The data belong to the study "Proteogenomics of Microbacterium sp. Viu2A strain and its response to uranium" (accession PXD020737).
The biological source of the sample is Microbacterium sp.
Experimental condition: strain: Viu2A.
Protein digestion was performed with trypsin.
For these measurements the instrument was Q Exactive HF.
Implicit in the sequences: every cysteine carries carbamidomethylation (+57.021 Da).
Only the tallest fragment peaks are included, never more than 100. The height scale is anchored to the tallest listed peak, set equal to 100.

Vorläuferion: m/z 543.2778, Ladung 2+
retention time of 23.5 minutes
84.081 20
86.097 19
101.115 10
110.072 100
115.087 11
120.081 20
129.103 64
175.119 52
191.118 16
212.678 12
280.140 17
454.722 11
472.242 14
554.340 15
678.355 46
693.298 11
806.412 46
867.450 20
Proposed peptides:
1. AAHQFLNER (almost certain)
Modified residues: none | Calculated monoisotopic mass: 1084.5414 Da | Precursor mass error: -0.3 ppm | Bonds covered: 4 of 8 | Protein match: Type I restriction enzyme HsdR N-terminal domain-containing protein (PWF71_01115, A0AAJ5VBS8) | Protein positions: 219-227
Peak labels: [(86.097, "immonium L/I"), (110.072, "immonium H"), (115.087, "a2"), (120.081, "immonium F"), (175.119, "y1"), (280.140, "b3"), (472.242, "y7^2"), (678.355, "y5"), (806.412, "y6")]